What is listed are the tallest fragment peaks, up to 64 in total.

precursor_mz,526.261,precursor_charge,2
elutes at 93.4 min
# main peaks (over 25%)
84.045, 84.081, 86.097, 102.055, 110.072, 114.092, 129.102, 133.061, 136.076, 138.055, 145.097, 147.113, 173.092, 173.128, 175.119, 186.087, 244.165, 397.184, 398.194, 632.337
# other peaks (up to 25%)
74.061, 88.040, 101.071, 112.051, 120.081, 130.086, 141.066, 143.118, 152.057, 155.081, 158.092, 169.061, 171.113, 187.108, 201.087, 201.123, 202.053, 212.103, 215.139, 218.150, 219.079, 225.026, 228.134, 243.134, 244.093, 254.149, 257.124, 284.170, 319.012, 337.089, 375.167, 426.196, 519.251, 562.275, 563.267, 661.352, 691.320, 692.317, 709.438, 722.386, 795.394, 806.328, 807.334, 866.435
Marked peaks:
ion	m/z
y1 +R	175.119
y4 +EQS	519.251
y5 +L	632.337
y6 +Y	795.394
y7 +A	866.435
b2 +AN	186.087
b3 +A	257.124
b2-NH3	169.061
a2	158.092
immonium E-H2O	84.045
immonium L/I	86.097
immonium Q	101.071
immonium E	102.055
immonium Y	136.076
Sequences that fit:
  ANAYLEQSR [99%]
Modified residues: none
Molecular formula: C44H70N14O16
Matched intensity: 26%
Protein: Antifreeze protein type IV (afp4, Q4L216)
Location: 57-65
Residues the ladder does not order: A1-N2, E6-S8

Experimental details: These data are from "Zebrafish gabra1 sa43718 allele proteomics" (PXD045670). Sample organism: Danio rerio. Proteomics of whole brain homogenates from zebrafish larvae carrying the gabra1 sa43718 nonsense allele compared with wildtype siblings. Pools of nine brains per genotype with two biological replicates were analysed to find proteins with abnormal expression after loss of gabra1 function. Experimental condition: material: whole brain homogenate. Cleaved with trypsin. Acquisition instrument: Q Exactive.